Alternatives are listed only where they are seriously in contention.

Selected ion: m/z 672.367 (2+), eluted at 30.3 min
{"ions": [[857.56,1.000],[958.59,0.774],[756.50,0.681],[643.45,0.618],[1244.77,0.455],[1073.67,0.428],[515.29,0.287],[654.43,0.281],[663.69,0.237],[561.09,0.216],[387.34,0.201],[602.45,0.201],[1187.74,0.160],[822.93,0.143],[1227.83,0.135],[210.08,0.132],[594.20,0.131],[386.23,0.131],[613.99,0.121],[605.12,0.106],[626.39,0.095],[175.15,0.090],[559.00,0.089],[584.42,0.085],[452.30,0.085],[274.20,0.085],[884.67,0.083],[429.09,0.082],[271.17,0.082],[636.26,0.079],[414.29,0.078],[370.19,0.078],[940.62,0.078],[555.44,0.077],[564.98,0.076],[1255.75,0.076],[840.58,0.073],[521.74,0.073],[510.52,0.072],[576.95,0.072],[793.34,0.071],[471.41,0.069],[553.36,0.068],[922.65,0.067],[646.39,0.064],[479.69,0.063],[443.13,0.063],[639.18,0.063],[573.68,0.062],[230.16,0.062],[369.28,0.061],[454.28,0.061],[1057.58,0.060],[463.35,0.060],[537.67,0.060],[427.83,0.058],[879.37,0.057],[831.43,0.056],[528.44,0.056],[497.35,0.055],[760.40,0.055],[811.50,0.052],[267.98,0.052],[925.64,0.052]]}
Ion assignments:
ion	m/z
y7+	857.56
y8+	958.59
y6+	756.50
y5+	643.45
y9+	1073.67
y4+	515.29
precursor-H2O++	663.69
y3+	387.34
y11+	1187.74
b4+	386.23
y5-NH3+	626.39
y1+	175.15
y2+	274.20
b3+	271.17
y7-NH3+	840.58
y3-H2O+	369.28
y4-H2O+	497.35
b8-H2O+	811.50
Rank 1: (+57.02)-VGGDTTLQQIVR
Match probability: 60%
Close rivals: VGGD(+57.02)TTLQQIVR (prob. 10%); none of these (prob. 30%)
Localization is not certain.

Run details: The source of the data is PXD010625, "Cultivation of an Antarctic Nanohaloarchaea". Enzyme: trypsin. Instrument | Orbitrap Fusion Lumos. Fragment m/z values are accurate only to about 0.5.